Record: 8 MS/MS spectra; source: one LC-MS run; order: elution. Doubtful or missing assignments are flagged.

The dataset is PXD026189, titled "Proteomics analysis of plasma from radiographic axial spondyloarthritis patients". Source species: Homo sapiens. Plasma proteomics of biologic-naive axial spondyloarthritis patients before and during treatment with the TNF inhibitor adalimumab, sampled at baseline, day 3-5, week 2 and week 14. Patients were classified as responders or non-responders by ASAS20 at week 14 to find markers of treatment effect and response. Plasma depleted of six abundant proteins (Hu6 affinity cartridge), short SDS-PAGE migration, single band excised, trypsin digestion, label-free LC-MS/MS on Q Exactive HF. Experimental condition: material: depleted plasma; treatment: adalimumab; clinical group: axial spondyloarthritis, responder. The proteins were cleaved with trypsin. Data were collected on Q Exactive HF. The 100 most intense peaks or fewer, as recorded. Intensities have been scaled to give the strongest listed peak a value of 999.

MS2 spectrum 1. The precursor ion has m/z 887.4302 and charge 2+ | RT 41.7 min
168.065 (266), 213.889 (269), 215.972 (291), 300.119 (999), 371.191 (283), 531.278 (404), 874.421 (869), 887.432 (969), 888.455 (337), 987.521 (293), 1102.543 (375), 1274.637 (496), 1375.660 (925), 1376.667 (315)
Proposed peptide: SPDVTTADIGANTPDATK - 0.90
Molecular formula: C73H120N20O31; Calculated monoisotopic mass: 1772.8428 Da; Protein: N-acetylmuramoyl-L-alanine amidase (PGLYRP2, Q96PD5); Neutral mass: 1772.846 Da
Peak identities:
  300.119 b3+
  887.432 parent++
  1375.660 y14+
  874.421 y9+
  1274.637 y13+
  531.278 y5+
  1102.543 y11+
  1376.667 y14+ isotope
  987.521 y10+

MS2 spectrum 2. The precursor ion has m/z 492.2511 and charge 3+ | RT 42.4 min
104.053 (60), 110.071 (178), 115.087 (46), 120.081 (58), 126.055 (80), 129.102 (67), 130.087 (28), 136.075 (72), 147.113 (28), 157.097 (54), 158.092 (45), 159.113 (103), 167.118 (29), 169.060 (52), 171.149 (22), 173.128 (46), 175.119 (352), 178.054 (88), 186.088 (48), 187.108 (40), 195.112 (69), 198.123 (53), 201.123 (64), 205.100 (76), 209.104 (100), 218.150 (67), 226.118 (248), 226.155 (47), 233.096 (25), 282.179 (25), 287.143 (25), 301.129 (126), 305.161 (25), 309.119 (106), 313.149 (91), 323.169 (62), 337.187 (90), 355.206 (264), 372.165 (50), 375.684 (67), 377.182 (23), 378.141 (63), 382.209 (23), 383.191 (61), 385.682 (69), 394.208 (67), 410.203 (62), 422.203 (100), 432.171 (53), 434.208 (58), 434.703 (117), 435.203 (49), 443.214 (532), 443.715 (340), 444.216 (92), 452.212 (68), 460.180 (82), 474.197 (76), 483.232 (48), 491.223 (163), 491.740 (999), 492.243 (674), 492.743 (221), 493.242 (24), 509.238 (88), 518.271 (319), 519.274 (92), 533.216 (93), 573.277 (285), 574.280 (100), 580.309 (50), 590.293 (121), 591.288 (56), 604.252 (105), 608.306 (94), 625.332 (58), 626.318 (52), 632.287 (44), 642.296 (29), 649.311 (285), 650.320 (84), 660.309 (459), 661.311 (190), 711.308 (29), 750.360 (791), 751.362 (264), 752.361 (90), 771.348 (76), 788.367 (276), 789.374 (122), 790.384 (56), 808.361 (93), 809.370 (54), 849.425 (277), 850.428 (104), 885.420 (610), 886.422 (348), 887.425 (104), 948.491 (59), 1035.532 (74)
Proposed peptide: GQ(-nh3)GTLSVVTMYHAK - 0.65
Neutral mass: 1473.731 Da
Peak identities:
  750.360 y6+
  518.271 y4+
  649.311 y5+
  849.425 y7+
  751.362 y6+ isotope
  355.206 y3+
  110.071 imm. H
  309.119 b4-H2O+
  850.428 y7+ isotope
  422.203 b5-H2O+
  608.306 b7-H2O+
  533.216 TMYH internal
  519.274 y4+ isotope
  752.361 y6+ 2nd isotope
  509.238 b6-H2O+
  650.320 y5+ isotope
  1035.532 y9+
  136.075 imm. Y
  218.150 y2+
  129.102 y1-H2O+
  375.684 y6++
  201.123 y2-NH3+
  383.191 Q(-nh3)GTL internal
  104.053 imm. M
  948.491 y8+
  625.332 y11++
  432.171 MYH internal
  626.318 b7+
  169.060 b2+
  372.165 YHA internal
  632.287 y5-NH3+
  147.113 y1+
  130.087 y1-NH3+

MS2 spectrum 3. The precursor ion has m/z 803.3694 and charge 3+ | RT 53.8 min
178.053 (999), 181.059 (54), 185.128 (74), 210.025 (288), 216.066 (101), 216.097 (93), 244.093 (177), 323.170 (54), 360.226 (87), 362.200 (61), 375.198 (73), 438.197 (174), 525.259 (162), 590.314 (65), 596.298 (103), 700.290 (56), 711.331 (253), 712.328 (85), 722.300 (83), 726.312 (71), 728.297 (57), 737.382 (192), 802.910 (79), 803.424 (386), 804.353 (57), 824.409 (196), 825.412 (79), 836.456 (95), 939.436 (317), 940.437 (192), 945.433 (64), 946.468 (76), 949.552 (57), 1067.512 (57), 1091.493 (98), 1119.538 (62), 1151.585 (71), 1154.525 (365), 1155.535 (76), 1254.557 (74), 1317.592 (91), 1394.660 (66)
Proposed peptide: LKTQ(deam)FN(deam)NNEYSQDLDAYNTK - 0.20 / LKTQ(deam)FNN(deam)NEYSQDLDAYNTK - 0.15 / LKTQ(deam)FNNN(deam)EYSQDLDAYNTK - 0.15 / LKTQFN(deam)N(deam)NEYSQDLDAYNTK - 0.10
The doubt is over which residue is modified.
Neutral mass: 2407.086 Da
Peak identities, taking the likeliest candidate:
  1154.525 y10+
  939.436 y8+
  711.331 y6+
  824.409 y7+
  940.437 y8+ isotope
  525.259 y4+
  596.298 y5+
  1091.493 b9+
  1317.592 y11+
  712.328 y6+ isotope
  825.412 y7+ isotope
  1155.535 y10+ isotope
  1254.557 b10+
  726.312 b12-H2O++
  945.433 b8-NH3+
  362.200 y3+

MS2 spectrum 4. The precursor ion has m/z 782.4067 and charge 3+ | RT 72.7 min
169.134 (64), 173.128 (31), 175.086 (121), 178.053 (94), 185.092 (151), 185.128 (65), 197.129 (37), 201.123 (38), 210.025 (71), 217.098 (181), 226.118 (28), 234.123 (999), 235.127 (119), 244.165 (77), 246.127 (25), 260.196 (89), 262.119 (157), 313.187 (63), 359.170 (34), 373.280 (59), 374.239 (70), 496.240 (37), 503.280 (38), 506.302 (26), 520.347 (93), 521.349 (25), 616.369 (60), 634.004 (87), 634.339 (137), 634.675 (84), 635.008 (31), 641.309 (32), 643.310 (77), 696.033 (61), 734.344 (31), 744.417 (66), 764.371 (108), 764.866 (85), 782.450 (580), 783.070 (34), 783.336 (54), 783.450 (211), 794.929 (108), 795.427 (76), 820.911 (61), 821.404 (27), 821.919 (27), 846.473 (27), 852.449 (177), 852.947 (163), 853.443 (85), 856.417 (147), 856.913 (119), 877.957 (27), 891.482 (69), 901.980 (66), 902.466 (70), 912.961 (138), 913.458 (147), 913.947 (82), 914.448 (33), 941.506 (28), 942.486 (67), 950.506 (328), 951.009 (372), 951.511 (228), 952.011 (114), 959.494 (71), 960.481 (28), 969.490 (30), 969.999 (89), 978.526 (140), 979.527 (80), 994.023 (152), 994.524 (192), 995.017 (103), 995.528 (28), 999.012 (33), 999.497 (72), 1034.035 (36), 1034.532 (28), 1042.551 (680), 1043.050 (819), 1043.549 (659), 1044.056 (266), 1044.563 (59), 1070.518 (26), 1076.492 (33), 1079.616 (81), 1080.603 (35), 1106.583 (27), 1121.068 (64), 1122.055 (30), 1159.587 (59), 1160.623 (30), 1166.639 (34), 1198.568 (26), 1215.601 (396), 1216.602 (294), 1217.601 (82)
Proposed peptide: NFPSPVDAAFRQGHN(deam)SVFLIK - 0.45 / NFPSPVDAAFRQ(deam)GHNSVFLIK - 0.35
The doubt is over which residue is modified.
Neutral mass: 2344.198 Da
Peak identities, taking the likeliest candidate:
  234.123 a2+
  1043.050 y19++ isotope
  1042.551 y19++
  1043.549 y19++ 2nd isotope
  951.009 y17++ isotope
  950.506 y17++
  1044.056 y19++ 3rd isotope
  951.511 y17++ 2nd isotope
  994.524 y18++ isotope
  852.449 y15++
  852.947 y15++ isotope
  262.119 b2+
  994.023 y18++
  185.092 PS internal
  235.127 a2+ isotope
  952.011 y17++ 3rd isotope
  794.929 y14++
  995.017 y18++ 2nd isotope
  520.347 y4+
  260.196 y2+
  853.443 y15++ 2nd isotope
  795.427 y14++ isotope
  901.980 y16++
  169.134 PV-CO internal
  373.280 y3+
  496.240 PSPVD internal
  197.129 PV internal
  1034.035 y19-NH3++
  359.170 b3+
  941.506 y8-NH3+
  1034.532 y19-NH3++ isotope
  521.349 y4+ isotope

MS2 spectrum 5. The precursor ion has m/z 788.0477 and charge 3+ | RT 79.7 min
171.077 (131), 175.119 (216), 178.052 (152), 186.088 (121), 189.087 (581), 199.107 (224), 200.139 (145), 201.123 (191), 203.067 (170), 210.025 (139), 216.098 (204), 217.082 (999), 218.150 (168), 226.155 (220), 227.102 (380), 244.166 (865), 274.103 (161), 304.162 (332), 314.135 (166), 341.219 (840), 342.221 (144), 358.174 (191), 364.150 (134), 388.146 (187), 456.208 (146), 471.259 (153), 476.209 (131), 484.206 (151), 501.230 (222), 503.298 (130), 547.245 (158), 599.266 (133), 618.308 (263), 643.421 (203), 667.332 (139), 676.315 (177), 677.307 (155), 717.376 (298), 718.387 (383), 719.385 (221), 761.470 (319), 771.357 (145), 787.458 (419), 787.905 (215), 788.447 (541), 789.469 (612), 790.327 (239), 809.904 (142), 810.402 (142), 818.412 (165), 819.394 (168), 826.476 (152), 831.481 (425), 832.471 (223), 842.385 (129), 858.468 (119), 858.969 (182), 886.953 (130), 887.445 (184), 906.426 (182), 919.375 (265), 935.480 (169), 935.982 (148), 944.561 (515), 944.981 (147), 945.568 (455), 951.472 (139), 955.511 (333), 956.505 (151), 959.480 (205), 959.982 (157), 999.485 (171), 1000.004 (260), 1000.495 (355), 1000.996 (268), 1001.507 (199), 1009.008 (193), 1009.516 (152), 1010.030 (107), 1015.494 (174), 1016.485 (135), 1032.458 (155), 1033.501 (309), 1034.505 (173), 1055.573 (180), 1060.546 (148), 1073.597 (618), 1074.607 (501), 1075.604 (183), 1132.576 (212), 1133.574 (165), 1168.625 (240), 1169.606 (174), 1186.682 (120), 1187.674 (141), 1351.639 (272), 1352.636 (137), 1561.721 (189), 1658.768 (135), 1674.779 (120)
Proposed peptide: SEFPESW(diox)LWNVEDLKEPPK - 0.80
Neutral mass: 2361.121 Da
Peak identities:
  217.082 b2+
  244.166 y2+
  341.219 y3+
  189.087 a2+
  955.511 y8+
  1000.004 y16++
  1168.625 y10+
  226.155 y2-H2O+
  314.135 PES internal
  826.476 y7+
  342.221 y3+ isotope
  951.472 y15++
  364.150 b3+
  886.953 y14++

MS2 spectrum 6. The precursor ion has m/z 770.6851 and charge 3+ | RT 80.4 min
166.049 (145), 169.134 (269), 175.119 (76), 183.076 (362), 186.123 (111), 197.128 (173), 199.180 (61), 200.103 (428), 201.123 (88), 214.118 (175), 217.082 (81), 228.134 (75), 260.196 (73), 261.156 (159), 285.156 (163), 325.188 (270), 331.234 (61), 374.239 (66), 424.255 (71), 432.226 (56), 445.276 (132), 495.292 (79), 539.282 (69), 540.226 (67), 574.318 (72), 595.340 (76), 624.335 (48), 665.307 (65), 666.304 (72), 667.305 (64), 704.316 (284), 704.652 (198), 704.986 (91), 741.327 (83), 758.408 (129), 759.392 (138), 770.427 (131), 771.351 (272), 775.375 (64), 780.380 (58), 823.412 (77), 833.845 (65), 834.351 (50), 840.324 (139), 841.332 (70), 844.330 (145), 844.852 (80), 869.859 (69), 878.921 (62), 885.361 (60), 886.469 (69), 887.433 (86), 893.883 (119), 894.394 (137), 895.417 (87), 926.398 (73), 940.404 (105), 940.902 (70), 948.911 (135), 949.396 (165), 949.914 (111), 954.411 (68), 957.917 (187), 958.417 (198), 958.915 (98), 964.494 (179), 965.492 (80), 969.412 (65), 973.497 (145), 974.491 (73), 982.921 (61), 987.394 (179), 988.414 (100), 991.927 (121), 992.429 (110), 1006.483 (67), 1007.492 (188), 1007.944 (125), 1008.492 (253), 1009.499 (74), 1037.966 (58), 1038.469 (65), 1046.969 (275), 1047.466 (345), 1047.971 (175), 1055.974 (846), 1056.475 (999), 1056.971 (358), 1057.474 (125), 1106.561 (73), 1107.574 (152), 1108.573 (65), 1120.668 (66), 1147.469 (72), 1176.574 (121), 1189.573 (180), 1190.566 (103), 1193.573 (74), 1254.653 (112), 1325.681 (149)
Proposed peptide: AQPVQVAEGSEPDGFWEALGGK with a potassium ion in place of a proton (+37.956 Da); the site is not settled - 0.90
Protein: Gelsolin (GSN, P06396); Neutral mass: 2309.033 Da
Peak identities:
  1056.475 y20++ isotope
  1055.974 y20++
  200.103 b2+
  183.076 b2-NH3+
  1056.971 y20++ 2nd isotope
  1047.466 y20-H2O++ isotope
  704.316 y20+++
  1046.969 y20-H2O++
  325.188 QPV internal
  958.417 y18++ isotope
  704.652 y20+++ isotope
  957.917 y18++
  964.494 y9+
  1047.971 y20-H2O++ 2nd isotope
  949.396 y18-NH3++
  261.156 y3+
  948.911 y18-H2O++
  445.276 y5+
  1057.474 y20++ 3rd isotope
  1176.574 y11+
  893.883 y17++
  186.123 y2-H2O+
  958.915 y18++ 2nd isotope
  704.986 y20+++ 2nd isotope
  965.492 y9+ isotope
  495.292 PVQVA internal
  228.134 LGG internal
  574.318 y6+
  424.255 PVQV internal
  374.239 y4+
  624.335 PVQVAE internal

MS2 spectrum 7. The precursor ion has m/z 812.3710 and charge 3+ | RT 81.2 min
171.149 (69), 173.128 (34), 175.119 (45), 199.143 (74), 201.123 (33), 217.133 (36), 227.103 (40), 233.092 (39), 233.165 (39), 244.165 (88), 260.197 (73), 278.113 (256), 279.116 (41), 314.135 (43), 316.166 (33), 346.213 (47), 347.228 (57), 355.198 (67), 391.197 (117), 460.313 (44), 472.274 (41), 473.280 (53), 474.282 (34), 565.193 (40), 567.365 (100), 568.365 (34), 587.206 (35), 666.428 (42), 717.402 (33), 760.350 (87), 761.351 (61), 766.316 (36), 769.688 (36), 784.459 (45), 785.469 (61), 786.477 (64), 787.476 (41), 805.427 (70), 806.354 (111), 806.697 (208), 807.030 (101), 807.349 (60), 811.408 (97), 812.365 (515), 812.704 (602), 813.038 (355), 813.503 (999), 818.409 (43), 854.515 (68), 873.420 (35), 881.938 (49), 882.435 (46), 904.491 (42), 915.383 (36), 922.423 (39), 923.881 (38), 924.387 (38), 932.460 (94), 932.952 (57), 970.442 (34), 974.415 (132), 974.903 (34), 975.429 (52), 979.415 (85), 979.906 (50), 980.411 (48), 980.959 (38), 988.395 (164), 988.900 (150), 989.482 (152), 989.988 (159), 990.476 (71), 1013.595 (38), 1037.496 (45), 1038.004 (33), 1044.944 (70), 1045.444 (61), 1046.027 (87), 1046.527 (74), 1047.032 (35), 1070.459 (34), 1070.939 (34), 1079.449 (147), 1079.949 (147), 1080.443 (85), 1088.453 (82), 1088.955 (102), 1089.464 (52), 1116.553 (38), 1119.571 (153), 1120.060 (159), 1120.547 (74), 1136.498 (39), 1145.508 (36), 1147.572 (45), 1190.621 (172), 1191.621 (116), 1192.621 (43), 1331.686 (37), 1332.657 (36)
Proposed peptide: unidentified
Neutral mass: 2434.091 Da

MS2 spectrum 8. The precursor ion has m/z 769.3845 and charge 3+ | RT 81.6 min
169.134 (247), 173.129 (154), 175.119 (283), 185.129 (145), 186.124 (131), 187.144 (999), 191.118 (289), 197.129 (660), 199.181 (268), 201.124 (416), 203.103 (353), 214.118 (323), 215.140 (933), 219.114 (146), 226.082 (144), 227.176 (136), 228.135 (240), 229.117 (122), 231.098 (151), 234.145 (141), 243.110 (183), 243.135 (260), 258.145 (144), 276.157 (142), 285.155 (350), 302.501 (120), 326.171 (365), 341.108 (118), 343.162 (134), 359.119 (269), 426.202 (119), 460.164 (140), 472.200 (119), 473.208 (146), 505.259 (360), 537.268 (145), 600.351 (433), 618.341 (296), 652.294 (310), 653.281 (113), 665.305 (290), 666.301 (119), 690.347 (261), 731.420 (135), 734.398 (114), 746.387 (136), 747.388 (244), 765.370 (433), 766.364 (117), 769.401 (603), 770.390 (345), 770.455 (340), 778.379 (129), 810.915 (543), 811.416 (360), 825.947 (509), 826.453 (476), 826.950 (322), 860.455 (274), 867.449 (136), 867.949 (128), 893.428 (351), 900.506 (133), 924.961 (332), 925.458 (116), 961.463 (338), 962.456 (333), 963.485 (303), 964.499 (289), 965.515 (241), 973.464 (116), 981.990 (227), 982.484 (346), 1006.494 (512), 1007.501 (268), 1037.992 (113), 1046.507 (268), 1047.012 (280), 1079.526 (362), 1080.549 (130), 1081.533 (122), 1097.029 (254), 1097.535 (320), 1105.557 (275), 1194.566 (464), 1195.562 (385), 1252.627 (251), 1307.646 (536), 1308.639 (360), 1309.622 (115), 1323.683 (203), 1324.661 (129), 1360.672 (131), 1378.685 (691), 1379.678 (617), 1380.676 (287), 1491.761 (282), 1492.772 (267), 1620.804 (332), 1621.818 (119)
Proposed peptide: ITENDIQ(deam)IALDDAKIN(deam)FNEK - 0.95
Molecular formula: C100H160N24O38; Calculated monoisotopic mass: 2305.1325 Da; Protein: Apolipoprotein B-100 (APOB, P04114); Neutral mass: 2305.132 Da
Peak identities:
  187.144 a2+
  215.140 b2+
  1378.685 y12+
  197.129 b2-H2O+
  1379.678 y12+ isotope
  810.915 y14++
  1307.646 y11+
  1194.566 y10+
  765.370 y6+
  201.124 DI-CO internal
  1195.562 y10+ isotope
  326.171 b3-H2O+
  1079.526 y9+
  811.416 y14++ isotope
  1308.639 y11+ isotope
  203.103 TE-CO internal
  982.484 b9-NH3+
  924.961 y16++
  1620.804 y14+
  1097.535 y19++ isotope
  652.294 y5+
  1380.676 y12+ 2nd isotope
  1491.761 y13+
  1047.012 y18++ isotope
  359.119 END internal
  1046.507 y18++
  1492.772 y13+ isotope
  243.135 IQ(deam) internal
  1097.029 y19++
  981.990 y17++
  231.098 TE internal
  185.129 IA internal
  537.268 y4+
  258.145 y2-H2O+
  276.157 y2+
  460.164 TEND internal
  746.387 y13++
  867.449 y15++
  343.162 NDI internal
  1360.672 y12-H2O+
  867.949 y15++ isotope
  229.117 DI internal
  1621.818 y14+ isotope
  472.200 ENDI internal
  341.108 END-H2O internal
  973.464 y17-NH3++
  925.458 y16++ isotope
  1037.992 y18-NH3++